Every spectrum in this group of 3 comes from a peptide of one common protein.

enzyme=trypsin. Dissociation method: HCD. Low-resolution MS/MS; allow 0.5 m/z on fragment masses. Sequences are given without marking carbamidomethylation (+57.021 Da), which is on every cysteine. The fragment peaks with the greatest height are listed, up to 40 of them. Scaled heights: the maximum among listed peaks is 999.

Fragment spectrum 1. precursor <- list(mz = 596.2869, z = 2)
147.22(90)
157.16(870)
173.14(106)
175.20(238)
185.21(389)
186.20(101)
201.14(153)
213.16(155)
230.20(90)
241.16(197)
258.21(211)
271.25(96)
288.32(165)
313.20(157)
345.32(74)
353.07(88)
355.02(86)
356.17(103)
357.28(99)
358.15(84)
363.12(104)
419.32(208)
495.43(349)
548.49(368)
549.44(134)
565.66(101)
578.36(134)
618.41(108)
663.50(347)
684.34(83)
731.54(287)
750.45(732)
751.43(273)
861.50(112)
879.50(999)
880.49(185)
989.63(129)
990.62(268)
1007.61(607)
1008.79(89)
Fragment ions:
175.20  y1
288.32  y2
419.32  y3
548.49  y4
663.50  y5
750.45  y6
879.50  y7
1007.61  y8
185.21  b2
313.20  b3
271.25  y2-NH3
861.50  y7-H2O
495.43  y8-H2O++
157.16  a2 or y1-H2O
549.44  y4 13C
751.43  y6 13C
880.49  y7 13C
1008.79  y8 13C
Suggested sequence: ALQESDEMLR (99%)

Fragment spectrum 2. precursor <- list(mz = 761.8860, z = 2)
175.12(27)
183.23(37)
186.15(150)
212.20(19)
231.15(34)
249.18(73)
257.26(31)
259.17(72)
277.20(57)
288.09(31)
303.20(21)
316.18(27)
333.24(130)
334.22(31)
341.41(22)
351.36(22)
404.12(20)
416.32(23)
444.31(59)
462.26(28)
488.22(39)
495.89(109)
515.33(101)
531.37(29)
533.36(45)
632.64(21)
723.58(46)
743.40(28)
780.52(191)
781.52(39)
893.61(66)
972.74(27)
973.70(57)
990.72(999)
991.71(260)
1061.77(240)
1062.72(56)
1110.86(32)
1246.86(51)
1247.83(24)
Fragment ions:
175.12  y1
303.20  y2
723.58  y6
780.52  y7
893.61  y8
990.72  y9
495.89  y9++
1061.77  y10
1246.86  y12
277.20  b2
334.22  b3
462.26  b4
533.36  b5
743.40  b7
972.74  y9-H2O
973.70  y9-NH3
259.17  b2-H2O
316.18  b3-H2O
444.31  b4-H2O
515.33  b5-H2O
249.18  a2
781.52  y7 13C
991.71  y9 13C
1062.72  y10 13C
1247.83  y12 13C
Suggested sequence: EFGQAPLGSSFVQR (99%)

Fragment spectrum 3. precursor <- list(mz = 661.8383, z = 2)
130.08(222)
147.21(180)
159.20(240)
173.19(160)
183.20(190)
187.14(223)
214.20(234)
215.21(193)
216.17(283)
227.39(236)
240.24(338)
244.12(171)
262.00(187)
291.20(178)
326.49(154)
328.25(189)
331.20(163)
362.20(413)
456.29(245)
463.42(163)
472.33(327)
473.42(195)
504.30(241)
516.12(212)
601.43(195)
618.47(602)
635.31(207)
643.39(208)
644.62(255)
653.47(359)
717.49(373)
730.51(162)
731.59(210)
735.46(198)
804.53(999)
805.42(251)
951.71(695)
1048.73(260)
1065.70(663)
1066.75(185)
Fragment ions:
147.21  y1
291.20  y3
362.20  y4
504.30  y6
618.47  y7
717.49  y8
804.53  y9
951.71  y10
1065.70  y11
159.20  b2
216.17  y2-H2O
601.43  y7-NH3
240.24  b3-H2O
805.42  y9 13C
1066.75  y11 13C
Suggested sequence: GTVNFSVNAAAGSK (99%)

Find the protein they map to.
Hexagonally packed intermediate-layer surface protein (hpi, P56867).

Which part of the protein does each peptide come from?
GTVNFSVNAAAGSK (276-289), EFGQAPLGSSFVQR (410-423), ALQESDEMLR (445-454).

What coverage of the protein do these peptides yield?
Coverage = 38/948 residues = 4%.